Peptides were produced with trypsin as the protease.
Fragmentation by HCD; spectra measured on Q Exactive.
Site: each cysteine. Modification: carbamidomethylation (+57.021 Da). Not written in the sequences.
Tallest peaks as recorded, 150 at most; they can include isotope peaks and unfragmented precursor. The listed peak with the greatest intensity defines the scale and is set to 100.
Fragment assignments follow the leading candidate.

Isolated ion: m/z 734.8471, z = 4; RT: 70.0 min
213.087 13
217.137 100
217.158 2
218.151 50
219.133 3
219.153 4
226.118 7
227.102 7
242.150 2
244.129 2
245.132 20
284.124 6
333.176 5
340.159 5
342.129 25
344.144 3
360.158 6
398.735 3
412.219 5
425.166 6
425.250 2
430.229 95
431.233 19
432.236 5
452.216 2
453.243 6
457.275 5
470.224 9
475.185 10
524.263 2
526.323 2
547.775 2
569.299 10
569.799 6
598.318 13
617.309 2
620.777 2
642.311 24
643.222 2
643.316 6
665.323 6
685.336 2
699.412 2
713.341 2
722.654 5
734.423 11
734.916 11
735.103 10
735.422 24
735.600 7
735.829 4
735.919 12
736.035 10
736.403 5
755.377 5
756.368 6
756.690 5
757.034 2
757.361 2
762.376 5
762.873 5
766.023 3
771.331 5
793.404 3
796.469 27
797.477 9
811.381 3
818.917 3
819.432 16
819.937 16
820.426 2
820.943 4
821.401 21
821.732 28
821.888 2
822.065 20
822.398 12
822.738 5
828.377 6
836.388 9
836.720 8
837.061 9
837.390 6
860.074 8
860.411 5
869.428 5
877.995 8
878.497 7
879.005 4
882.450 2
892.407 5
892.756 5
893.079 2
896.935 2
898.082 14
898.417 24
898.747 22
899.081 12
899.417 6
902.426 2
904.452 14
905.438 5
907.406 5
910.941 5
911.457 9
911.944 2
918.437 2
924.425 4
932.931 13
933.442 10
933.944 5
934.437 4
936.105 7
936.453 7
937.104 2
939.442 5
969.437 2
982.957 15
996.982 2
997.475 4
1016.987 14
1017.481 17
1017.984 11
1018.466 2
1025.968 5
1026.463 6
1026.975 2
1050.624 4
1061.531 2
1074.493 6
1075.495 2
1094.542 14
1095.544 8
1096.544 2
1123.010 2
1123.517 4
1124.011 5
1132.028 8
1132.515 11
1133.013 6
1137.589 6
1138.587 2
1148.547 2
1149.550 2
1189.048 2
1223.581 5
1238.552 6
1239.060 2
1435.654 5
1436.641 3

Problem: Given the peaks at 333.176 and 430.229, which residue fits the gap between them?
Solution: Delta = 97.053; match: proline (P) (residue mass 97.053).

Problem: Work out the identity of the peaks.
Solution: 218.151 = y(2), 333.176 = y(3), 430.229 = y(4), 642.311 = y(6), 869.428 = y(8), 1094.542 = y(10), 547.775 = y(10)^2, 762.376 = y(13)^2, 932.931 = y(16)^2, 996.982 = y(17)^2, 821.401 = y(21)^3, 898.082 = y(23)^3, 245.132 = b(2), 360.158 = b(3), 475.185 = b(4), 836.388 = b(21)^3, 412.219 = y(4)-H2O, 811.381 = y(14)-NH3^2, 924.425 = y(16)-NH3^2, 1025.968 = b(17)-NH3^2, 217.137 = a(2), 213.087 = internal-DP, 226.118 = internal-PQ, 227.102 = internal-PE, 244.129 = internal-DK, 284.124 = internal-PDA, 340.159 = internal-PQN, 342.129 = internal-DPE, 344.144 = internal-IDD, 425.166 = internal-PDPD, 453.243 = internal-PQNI, 470.224 = internal-PEDK, 598.318 = internal-PEDKK, 665.323 = internal-PQNIPD, 771.331 = internal-PEDWDK, 219.153 = y(2) 13C, 431.233 = y(4) 13C, 432.236 = y(4) 13C2, 643.316 = y(6) 13C, 762.873 = y(13)^2 13C, 821.732 = y(21)^3 13C, 822.065 = y(21)^3 13C2, 822.398 = y(21)^3 13C3, 836.720 = b(21)^3 13C, 837.061 = b(21)^3 13C2, 837.390 = b(21)^3 13C3, 898.417 = y(23)^3 13C, 898.747 = y(23)^3 13C2, 899.081 = y(23)^3 13C3, 997.475 = y(17)^2 13C, 1026.463 = b(17)-NH3^2 13C, 1095.544 = y(10) 13C, 1096.544 = y(10) 13C2

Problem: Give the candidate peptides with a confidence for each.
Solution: MIDDPEDKKPEDWDKPQNIPDPDAK
Conf.: very strong, 99%

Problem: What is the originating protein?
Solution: Calreticulin (NEMVEDRAFT_v1g61368, A7RK57), residues 195 to 219.

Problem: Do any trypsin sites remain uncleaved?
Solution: The missed-cleavage count is 1, with no cut after K8.

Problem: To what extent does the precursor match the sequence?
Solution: Referenced to the computed m/z of 734.8459, the error is +1.6 ppm.

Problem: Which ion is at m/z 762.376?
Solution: What appears at m/z 762.376 is y(13)^2, namely the last 13 residues (WDKPQNIPDPDAK), charge 2+.